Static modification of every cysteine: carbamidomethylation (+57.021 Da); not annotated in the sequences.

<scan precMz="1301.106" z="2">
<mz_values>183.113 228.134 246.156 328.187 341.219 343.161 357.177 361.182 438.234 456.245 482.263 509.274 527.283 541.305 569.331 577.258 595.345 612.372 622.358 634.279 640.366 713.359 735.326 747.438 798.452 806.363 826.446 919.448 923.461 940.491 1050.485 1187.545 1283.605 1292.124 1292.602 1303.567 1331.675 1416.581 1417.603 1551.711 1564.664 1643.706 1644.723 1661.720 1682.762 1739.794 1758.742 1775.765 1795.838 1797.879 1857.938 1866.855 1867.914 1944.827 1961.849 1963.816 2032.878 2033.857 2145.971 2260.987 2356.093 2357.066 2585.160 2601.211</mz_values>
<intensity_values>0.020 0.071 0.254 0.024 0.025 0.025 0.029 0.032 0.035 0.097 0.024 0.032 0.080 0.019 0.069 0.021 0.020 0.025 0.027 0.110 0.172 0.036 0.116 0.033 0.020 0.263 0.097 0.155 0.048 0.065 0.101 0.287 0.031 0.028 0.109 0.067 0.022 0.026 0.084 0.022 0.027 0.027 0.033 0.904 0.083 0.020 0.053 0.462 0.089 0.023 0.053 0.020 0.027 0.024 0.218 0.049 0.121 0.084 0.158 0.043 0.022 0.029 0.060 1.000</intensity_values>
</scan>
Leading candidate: GAVLDLAWNPFDDHMIATGSEDAR - very strong
Mods: none
Formula: C113H169N31O38S
Calculated mass: 2600.1966 Da
Backbone bonds with an ion: 18 of 23
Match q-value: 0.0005
Order taken from the database: G1-V3, S20-E21, A23-R24
Matched peaks: 228.134 (b3), 246.156 (y2), 328.187 (int. VLD), 341.219 (b4), 361.182 (y3), 438.234 (b5-H2O), 456.245 (b5), 569.331 (b6), 577.258 (y5), 612.372 (a7), 622.358 (b7-H2O), 634.279 (y6), 640.366 (b7), 735.326 (y7), 798.452 (a8), 806.363 (y8), 826.446 (b8), 919.448 (y9), 923.461 (b9-NH3), 940.491 (b9), 1050.485 (y10), 1187.545 (y11), 1292.602 (parent-NH3++), 1417.603 (y13), 1551.711 (b14), 1564.664 (y14), 1643.706 (y15-H2O), 1644.723 (y15-H2O isotope), 1661.720 (y15), 1682.762 (b15), 1758.742 (y16-NH3), 1775.765 (y16), 1795.838 (b16), 1944.827 (y17-NH3), 1961.849 (y17), 2032.878 (y18), 2145.971 (y19), 2260.987 (y20), 2357.066 (y21-NH3), 2601.211 (parent)

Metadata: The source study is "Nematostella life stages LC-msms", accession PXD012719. Species sampled: Nematostella vectensis. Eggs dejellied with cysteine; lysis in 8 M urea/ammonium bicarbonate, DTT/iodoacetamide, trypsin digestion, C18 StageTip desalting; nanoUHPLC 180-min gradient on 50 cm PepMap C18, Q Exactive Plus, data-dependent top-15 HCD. Digestion: trypsin. The software merged each recognised isotope cluster into one peak at charge 1.